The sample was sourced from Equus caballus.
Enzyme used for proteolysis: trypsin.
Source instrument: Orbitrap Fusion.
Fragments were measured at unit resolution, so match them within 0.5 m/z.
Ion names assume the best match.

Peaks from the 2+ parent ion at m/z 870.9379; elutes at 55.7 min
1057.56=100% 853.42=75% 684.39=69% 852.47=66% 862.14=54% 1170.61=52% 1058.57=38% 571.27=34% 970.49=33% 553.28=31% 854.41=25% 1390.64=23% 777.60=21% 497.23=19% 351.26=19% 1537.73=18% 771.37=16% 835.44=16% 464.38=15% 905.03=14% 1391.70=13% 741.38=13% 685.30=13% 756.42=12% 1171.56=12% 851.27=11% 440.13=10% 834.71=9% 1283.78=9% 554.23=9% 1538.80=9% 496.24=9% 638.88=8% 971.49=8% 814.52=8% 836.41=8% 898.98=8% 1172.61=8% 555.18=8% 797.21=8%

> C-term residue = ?
K (lysine).

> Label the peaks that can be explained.
y3 +FGK: 351.26
y4 +I: 464.38
y6 +YE: 756.42
y8 +VD: 970.49
y9 +S: 1057.56
y10 +I: 1170.61
y11 +L: 1283.78
y15^2: 814.52
b6: 571.27
b7 +I: 684.39
b8 +S: 771.37
b13: 1390.64
b14 +F: 1537.73
b5-H2O: 440.13
b6-H2O: 553.28
b9-H2O: 852.47
parent-H2O^2: 862.14
b6-H2O isotope: 554.23
b7 isotope: 685.30
y8 isotope: 971.49
y9 isotope: 1058.57
y10 isotope: 1171.56
b13 isotope: 1391.70
b14 isotope: 1538.80

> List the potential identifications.
* (ac)-AEGGTLISVDYEIFGK [0.99]

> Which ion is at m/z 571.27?
m/z: 571.27 | Ion: b6 | Description: the first 6 residues (AEGGTL), charge 1+

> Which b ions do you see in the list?
b6, b7, b8, b13 and b14.

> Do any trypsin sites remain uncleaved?
It has none.

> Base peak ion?
Peak at m/z 1057.56, assigned y9: the last 9 residues (SVDYEIFGK), charge 1+.